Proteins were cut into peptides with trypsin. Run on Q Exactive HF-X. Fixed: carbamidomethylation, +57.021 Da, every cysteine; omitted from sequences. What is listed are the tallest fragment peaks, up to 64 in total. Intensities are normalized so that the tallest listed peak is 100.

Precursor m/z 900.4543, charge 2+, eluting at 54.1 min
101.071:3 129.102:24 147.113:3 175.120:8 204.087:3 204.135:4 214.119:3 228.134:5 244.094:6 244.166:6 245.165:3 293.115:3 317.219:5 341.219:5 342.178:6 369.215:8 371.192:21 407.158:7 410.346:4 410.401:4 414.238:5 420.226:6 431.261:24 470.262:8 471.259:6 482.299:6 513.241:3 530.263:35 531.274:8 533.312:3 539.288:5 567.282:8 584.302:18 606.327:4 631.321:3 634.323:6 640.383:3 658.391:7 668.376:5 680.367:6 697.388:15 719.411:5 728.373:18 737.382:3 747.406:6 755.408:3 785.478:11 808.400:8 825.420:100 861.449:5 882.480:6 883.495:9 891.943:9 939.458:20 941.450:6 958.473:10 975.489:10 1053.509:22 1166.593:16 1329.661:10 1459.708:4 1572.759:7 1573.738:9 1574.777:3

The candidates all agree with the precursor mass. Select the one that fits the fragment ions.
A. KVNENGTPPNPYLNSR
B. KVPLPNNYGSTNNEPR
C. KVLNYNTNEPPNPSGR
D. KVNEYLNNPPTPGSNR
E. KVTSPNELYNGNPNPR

Candidate D, KVNEYLNNPPTPGSNR.

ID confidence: 99%
Fragment ions:
  175.120 y1
  530.263 y5
  631.321 y6
  728.373 y7
  825.420 y8
  939.458 y9
  1053.509 y10
  1166.593 y11
  1329.661 y12
  1572.759 y14
  471.259 b4
  634.323 b5
  747.406 b6
  861.449 b7
  975.489 b8
  513.241 y5-NH3
  808.400 y8-NH3
  958.473 b8-NH3
  606.327 a5
  719.411 a6
  891.943 precursor-NH3(2+)
  214.119 int. VN
  228.134 int. LN
  244.094 int. NE
  293.115 int. EY
  342.178 int. LNN
  407.158 int. NEY